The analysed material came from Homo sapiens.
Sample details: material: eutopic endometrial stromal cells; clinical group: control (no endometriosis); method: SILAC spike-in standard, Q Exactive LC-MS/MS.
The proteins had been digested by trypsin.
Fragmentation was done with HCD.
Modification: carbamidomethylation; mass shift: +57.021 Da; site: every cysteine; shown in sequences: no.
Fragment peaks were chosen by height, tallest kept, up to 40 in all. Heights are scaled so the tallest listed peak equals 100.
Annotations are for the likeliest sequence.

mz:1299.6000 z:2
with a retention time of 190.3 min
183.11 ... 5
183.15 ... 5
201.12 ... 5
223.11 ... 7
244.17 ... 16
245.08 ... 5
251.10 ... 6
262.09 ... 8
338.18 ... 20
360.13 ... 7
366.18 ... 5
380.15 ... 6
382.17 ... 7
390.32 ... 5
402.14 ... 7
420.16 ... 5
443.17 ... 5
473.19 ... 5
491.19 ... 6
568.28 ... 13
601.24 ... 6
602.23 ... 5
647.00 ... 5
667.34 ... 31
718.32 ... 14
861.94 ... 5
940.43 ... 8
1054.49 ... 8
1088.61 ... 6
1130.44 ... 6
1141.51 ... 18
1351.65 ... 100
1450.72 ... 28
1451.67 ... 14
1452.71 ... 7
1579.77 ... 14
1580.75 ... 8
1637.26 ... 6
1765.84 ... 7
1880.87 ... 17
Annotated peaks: 1351.65 (y(12)); 667.34 (y(5)); 1450.72 (y(13)); 338.18 (y(2)); 1141.51 (y(10)); 1880.87 (y(16)); 1579.77 (y(14)); 718.32 (b(7)); 568.28 (y(4)); 940.43 (y(8)); 1054.49 (y(9)); 262.09 (TC internal); 1765.84 (y(15)); 402.14 (b(4)-H2O); 360.13 (CAQ internal); 601.24 (b(6)-H2O); 491.19 (b(5)); 183.11 (LS-H2O internal); 201.12 (LS internal); 420.16 (b(4)); 602.23 (b(6)-NH3); 473.19 (b(5)-H2O)
Best candidate: SATCAQVN(+0.98)WEVPLSNGTDVTEYR (leaning, 70%); alternatively SATCAQVNWEVPLSNGTDVTEYR via the M+1 peak (doubtful, 25%)
Deamidation and a 13C precursor both add about 1 Da.
From protein: Fibronectin type-III domain-containing protein 3A (FNDC3A, Q9Y2H6) | Precursor neutral mass: 2597.185 Da